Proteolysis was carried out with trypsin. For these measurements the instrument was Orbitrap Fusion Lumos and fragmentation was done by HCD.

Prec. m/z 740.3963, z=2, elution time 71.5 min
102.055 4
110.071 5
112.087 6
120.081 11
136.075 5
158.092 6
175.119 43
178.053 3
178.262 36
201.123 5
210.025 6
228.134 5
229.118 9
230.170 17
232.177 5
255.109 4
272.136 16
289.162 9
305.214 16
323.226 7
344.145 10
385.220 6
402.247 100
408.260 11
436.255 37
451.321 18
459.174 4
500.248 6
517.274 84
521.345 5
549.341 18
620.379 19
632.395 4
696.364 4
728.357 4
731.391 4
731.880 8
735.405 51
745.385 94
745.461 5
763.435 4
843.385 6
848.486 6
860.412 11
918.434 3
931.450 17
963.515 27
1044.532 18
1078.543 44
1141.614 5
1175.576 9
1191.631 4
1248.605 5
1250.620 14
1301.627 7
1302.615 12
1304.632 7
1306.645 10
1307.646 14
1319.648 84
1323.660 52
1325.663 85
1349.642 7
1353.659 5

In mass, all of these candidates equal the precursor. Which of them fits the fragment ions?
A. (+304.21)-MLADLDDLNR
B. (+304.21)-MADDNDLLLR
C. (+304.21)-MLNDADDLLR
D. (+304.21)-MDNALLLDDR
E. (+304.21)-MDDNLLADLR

(+304.21)-MLADLDDLNR, candidate A. Counting the matched b and y ions gives 16 for A, 3 for B, 5 for C, 3 for D and 3 for E.

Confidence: confident, 99%
Fragment matches:
mz,ion
175.119,y1
289.162,y2
402.247,y3
517.274,y4
745.385,y6
860.412,y7
931.450,y8
1044.532,y9
436.255,b1
549.341,b2
620.379,b3
735.405,b4
848.486,b5
963.515,b6
1078.543,b7
1191.631,b8
158.092,y1-NH3
272.136,y2-NH3
385.220,y3-NH3
500.248,y4-NH3
728.357,y6-NH3
843.385,y7-NH3
408.260,a1
521.345,a2
731.391,prec-H2O²⁺
731.880,prec-NH3²⁺
201.123,internal-DL-CO
228.134,internal-LN
229.118,internal-DL
344.145,internal-DLD
459.174,internal-DLDD
112.087,immonium R-NH3
305.214,whole tag